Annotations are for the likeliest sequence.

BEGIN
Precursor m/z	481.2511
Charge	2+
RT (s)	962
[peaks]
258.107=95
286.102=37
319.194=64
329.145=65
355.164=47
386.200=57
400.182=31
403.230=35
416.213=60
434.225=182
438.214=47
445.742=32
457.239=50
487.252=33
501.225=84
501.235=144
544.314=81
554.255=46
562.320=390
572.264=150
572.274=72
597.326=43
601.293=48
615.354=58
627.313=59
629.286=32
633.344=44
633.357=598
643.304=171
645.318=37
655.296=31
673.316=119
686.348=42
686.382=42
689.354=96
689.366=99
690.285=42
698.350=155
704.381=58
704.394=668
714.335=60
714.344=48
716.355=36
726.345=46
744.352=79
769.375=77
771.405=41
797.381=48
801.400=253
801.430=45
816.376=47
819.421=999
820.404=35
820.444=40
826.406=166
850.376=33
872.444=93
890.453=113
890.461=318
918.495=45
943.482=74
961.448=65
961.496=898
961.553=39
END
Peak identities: 319.194 is y3, 434.225 is y4, 562.320 is y5, 633.357 is y6, 704.394 is y7, 819.421 is y8, 890.461 is y9, 258.107 is b3, 329.145 is b4, 400.182 is b5, 643.304 is b7, 714.344 is b8, 416.213 is y4-H2O, 544.314 is y5-H2O, 686.382 is y7-H2O, 872.444 is y9-H2O, 797.381 is b9-H2O, 686.348 is a8, 961.496 is precursor
Proposed sequence: AADAAKDATK, probability 99%
Calculated mass: 960.4876 Da
Organism: Chryseobacterium nematophagum
Observed mass: 960.488 Da

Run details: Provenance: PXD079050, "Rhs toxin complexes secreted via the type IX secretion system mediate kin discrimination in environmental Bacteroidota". Taxon: Chryseobacterium nematophagum. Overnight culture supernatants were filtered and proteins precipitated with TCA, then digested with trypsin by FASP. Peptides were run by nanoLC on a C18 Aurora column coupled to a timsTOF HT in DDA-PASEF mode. Digestion enzyme: trypsin. Acquisition was done on timsTOF HT.